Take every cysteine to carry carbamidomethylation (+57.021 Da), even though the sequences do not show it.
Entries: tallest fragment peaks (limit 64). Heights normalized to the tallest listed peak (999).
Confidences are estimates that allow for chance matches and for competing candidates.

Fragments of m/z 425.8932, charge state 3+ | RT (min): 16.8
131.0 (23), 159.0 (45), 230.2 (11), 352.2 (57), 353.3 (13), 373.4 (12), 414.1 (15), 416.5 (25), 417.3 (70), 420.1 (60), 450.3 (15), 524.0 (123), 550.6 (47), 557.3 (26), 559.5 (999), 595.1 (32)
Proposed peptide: SAAFQTISSVHK [probable]
Mods: none; Precursor mass error: -3.2 ppm; Intensity explained: 83%; Cleavages seen: 4 of 11; Precursor neutral mass: 1274.658 Da; Order taken from the database: F4-I7, S8-K12
Identified fragments: y5 (557.3), y9^2+ (524.0), y10^2+ +A (559.5), y11^2+ +A (595.1), b2 +SA (159.0), a2 (131.0), prec-H2O^3+ (420.1)

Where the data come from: The sample is from Doryteuthis pealeii. The protease here was trypsin. The instrument was LTQ Orbitrap, and the fragmentation method was CID. Fragment m/z values are accurate only to about 0.5.